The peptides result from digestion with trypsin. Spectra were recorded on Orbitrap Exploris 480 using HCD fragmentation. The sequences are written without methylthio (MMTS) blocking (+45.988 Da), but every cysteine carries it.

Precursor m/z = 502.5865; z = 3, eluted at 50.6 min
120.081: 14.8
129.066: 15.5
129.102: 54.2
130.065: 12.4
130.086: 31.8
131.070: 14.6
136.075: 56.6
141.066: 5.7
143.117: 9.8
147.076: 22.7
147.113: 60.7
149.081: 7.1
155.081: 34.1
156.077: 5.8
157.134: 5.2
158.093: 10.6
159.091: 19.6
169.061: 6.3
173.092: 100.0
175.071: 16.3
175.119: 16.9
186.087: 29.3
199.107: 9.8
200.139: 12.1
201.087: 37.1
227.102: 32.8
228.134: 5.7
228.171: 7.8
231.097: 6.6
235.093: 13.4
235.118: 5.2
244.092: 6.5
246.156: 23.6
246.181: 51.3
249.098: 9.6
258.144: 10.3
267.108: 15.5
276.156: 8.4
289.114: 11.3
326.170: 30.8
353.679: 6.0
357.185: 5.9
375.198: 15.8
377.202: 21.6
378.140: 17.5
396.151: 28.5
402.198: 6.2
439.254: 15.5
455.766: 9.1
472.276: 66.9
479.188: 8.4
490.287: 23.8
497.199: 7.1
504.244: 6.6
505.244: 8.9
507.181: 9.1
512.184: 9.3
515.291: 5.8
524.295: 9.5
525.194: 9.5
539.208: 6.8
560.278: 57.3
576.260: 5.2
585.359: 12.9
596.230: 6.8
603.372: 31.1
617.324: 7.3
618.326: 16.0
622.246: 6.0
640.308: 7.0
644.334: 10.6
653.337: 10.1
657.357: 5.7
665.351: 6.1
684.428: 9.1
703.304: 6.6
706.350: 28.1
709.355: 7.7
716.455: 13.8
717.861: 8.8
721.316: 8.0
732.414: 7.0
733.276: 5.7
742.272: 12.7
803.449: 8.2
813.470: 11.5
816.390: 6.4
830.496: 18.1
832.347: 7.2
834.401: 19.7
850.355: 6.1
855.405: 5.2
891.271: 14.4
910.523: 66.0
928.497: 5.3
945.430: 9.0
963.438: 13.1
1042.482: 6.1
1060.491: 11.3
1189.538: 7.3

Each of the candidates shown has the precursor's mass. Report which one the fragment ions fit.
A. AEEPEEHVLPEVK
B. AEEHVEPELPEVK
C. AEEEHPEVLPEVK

Select C (AEEEHPEVLPEVK).

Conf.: 99%
Labelled peaks: y(1)-H2O+ at 129.102 | y(1)-NH3+ at 130.086 | y(1)+ at 147.113 | a(2)+ at 173.092 | b(2)+ at 201.087 | y(2)-H2O+ at 228.171 | y(2)+ at 246.181 | int. PEV at 326.170 | int. EEH-H2O at 378.140 | int. EEH at 396.151 | int. PEVL at 439.254 | y(8)++ at 455.766 | y(4)+ at 472.276 | y(9)-H2O++ at 515.291 | y(9)++ at 524.295 | int. EEEH at 525.194 | y(5)+ at 585.359 | b(5)+ at 596.230 | y(11)-H2O++ at 644.334 | y(11)++ at 653.337 | int. PEVLPE at 665.351 | y(6)+ at 684.428 | y(12)++ at 717.861 | y(7)+ at 813.470 | y(8)+ at 910.523
Looks chimeric with: SSNILLTEK [z=2] - b(2)+ at 175.071 | y(2)+ at 276.156 | b(3)+ at 289.114 | y(3)+ at 377.202 | b(4)+ at 402.198 | y(4)+ at 490.287 | y(5)+ at 603.372 | y(6)+ at 716.455 | y(7)+ at 830.496